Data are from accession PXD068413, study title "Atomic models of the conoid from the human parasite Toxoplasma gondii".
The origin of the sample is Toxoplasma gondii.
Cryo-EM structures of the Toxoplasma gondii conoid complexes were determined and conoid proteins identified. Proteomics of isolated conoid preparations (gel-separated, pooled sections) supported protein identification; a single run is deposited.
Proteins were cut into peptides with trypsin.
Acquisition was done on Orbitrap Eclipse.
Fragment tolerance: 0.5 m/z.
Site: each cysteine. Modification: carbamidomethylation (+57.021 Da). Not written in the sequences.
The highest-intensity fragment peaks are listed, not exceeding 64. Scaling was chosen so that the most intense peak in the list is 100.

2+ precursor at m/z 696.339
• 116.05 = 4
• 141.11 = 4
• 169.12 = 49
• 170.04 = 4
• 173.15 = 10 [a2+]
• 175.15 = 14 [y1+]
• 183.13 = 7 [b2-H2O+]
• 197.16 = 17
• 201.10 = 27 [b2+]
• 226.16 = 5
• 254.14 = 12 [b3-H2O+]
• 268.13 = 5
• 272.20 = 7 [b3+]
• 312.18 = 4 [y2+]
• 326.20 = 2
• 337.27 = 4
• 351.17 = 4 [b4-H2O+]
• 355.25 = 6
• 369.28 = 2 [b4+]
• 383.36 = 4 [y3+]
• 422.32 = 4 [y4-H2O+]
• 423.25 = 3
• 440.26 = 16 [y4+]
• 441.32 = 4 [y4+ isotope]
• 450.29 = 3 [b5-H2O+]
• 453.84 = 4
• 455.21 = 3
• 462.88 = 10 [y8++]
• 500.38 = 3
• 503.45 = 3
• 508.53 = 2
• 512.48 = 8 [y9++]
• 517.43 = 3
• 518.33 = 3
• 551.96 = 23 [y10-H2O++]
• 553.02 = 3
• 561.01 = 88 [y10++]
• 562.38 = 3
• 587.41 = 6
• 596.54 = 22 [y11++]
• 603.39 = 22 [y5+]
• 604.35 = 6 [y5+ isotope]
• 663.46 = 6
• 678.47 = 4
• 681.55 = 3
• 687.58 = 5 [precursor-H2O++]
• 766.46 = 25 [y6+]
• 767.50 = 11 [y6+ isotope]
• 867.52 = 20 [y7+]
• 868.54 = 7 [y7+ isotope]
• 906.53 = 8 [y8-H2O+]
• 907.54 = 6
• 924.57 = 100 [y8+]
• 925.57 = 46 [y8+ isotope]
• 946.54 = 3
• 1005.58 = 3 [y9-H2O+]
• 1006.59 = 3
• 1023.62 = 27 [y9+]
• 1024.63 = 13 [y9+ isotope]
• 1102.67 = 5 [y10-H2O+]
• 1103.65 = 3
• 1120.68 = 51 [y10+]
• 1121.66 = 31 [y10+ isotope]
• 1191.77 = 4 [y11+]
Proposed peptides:
1. EAAPVGTYYGAHR [near certain, 99%]
PTMs: none; Formula: C62H90N18O19; Calculated monoisotopic mass: 1390.6630 Da; Bonds covered: 11 of 12; Organism: Toxoplasma gondii; Observed mass: 1390.663 Da; Order taken from the database: E1-A2